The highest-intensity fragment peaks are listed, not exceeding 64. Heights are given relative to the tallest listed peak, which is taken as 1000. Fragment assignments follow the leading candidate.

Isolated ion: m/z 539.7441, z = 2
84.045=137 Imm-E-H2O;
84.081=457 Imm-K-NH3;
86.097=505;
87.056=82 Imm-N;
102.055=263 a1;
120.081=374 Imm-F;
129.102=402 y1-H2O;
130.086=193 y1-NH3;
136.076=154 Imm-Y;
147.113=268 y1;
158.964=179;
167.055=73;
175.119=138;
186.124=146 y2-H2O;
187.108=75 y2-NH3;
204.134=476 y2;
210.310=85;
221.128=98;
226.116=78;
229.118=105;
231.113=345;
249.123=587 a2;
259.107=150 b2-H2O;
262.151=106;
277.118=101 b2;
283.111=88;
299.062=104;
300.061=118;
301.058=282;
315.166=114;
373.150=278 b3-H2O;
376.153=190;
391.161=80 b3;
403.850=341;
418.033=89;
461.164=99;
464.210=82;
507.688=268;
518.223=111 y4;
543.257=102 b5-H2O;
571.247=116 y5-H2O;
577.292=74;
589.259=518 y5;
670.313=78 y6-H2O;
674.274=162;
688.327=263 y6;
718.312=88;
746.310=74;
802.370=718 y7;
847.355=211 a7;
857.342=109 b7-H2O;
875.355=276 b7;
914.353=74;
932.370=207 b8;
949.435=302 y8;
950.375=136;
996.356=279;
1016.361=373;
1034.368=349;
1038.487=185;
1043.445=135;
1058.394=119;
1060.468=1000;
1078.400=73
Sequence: EFNVAYEGK plus a sodium ion in place of a proton (+21.982 Da), site not determined
Certainty: fairly confident
Protein's organism: Candidatus Nitrosocaldus
Neutral mass: 1077.474 Da

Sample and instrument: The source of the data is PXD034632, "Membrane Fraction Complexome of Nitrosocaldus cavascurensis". organism=Candidatus Nitrosocaldus cavascurensis. The study investigates the subunit composition of the archaeal ammonia monooxygenase (AMO) complex using blue-native PAGE complexome profiling of membrane protein complexes. This dataset covers the thermophilic ammonia-oxidizing archaeon Nitrosocaldus cavascurensis, grown as a bioreactor batch culture; selected gel bands from one membrane preparation were analysed by mass spectrometry. Sample conditions: material: cell membrane fraction; medium: freshwater medium with 1 mM ammonium chloride and 1 mM pyruvate; setting: bioreactor batch culture at 68 °C, pH 7.0; extract: n-dodecyl-beta-D-maltoside solubilized membrane proteins, blue-native PAGE gel bands. Protease: trypsin. The measurements were made on Q Exactive HF. Charge deconvolution was applied to those fragments whose charge was readable.